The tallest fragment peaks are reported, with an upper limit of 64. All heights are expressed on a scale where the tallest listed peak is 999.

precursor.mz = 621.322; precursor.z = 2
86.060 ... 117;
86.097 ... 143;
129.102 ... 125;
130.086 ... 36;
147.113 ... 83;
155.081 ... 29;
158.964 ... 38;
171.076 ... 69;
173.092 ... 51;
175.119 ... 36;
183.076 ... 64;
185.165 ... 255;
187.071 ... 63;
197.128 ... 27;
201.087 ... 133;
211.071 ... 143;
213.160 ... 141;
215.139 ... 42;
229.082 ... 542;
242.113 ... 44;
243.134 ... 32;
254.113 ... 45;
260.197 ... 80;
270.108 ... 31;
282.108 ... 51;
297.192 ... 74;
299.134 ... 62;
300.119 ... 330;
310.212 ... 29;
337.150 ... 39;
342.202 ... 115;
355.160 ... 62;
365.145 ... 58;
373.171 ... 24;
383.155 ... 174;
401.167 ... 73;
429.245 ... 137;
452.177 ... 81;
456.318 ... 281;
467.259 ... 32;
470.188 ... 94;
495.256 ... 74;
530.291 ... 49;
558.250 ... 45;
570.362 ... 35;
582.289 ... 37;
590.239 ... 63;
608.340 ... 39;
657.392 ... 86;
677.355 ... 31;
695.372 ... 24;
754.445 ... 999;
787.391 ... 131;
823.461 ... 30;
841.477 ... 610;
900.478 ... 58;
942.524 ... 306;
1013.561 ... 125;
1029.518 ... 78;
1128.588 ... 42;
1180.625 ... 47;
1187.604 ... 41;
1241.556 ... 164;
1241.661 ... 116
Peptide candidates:
1) [Acetyl]-ADATSPSNPVLK (80%)
2) another sequence or form (20%)
Neutral mass: 1240.629 Da
Peak identities:
147.113 y1
260.197 y2
456.318 y4
570.362 y5
657.392 y6
754.445 y7
841.477 y8
942.524 y9
1013.561 y10
1128.588 y11
229.082 b2
300.119 b3
401.167 b4
129.102 y1-H2O
130.086 y1-NH3
823.461 y8-H2O
211.071 b2-H2O
282.108 b3-H2O
383.155 b4-H2O
470.188 b5-H2O
86.060 a1
201.087 a2
373.171 a4
155.081 int AT-H2O
173.092 int AT
185.165 int VL-CO
187.071 int DA
197.128 int PV
213.160 int VL
299.134 int PSN
310.212 int PVL
495.256 int PSNPV
608.340 int PSNPVL
86.097 imm(L/I)

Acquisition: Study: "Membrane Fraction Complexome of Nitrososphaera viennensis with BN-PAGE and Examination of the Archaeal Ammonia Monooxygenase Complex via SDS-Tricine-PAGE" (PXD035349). The origin of the sample is Nitrososphaera viennensis EN76. Conditions of this sample: strain: EN76; material: membrane fraction; medium: freshwater medium with ammonium chloride and pyruvate; setting: continuous bioreactor culture; extract: n-dodecyl-beta-D-maltoside solubilised membrane proteins, gel bands. The peptides result from digestion with trypsin. MS used: Q Exactive HF. These are deconvoluted peaks, so an ion of higher charge, the precursor included, can appear at its 1+ m/z.